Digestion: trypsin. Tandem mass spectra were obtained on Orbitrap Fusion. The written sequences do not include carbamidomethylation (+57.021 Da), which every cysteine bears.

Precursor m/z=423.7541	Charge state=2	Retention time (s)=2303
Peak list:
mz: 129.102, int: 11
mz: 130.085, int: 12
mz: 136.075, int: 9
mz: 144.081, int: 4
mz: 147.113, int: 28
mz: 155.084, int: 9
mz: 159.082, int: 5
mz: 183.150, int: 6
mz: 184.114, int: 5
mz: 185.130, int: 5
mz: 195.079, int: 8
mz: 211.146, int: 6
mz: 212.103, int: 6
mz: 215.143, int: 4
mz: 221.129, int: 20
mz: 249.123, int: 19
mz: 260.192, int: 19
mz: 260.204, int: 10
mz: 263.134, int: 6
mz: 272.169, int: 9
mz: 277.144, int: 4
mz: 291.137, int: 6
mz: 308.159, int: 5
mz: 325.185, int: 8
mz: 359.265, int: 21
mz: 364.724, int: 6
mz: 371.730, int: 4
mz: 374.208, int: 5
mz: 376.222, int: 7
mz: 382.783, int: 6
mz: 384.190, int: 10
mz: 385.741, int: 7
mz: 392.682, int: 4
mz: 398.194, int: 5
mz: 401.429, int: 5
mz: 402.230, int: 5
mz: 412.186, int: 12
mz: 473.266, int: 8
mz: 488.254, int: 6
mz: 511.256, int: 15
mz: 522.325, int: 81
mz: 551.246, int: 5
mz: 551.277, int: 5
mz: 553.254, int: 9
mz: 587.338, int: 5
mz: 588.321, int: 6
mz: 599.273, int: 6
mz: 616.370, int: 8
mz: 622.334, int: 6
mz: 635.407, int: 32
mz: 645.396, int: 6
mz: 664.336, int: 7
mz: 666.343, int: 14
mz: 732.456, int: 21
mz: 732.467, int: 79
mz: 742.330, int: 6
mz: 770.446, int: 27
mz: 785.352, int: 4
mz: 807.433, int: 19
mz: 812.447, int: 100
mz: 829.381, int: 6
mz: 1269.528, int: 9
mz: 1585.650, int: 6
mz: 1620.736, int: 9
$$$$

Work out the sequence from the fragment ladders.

Precursor m/z 423.7541, charge 2+, neutral mass 845.494 Da.

y ions in order from the C-terminus, measured from water plus a proton (19.018):
y1 147.113: +128.095 = K
y2 260.192: +113.079 = L/I
y3 359.265: +99.073 = V
y4 522.325: +163.060 = Y
y5 635.407: +113.082 = L/I
y6 732.467: +97.060 = P
Last y ion to whole peptide (MH+): 114.03 = N

b-ion ladder, read starting at the N-terminus, from a single proton (1.007):
b2 212.103: +211.096 = possibly N + P
b3 325.185: +113.082 = L/I
b4 488.254: +163.069 = Y
Delta (MH+ - H2O - last b): 340.24 = an unresolved gap

matched_peptide = NPLYVLK; calculated_mass = 845.501 Da. The steps do not tell L from I, so the letters chosen there are not shown by the ladders.

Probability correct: 99%
Labelled peaks: 129.102 y1-H2O, 130.085 y1-NH3, 136.075 imm Y, 147.113 y1, 195.079 b2-NH3, 212.103 b2, 260.192 y2, 308.159 b3-NH3, 325.185 b3, 359.265 y3, 374.208 int PLY, 376.222 int LYV, 488.254 b4, 522.325 y4, 635.407 y5, 732.467 y6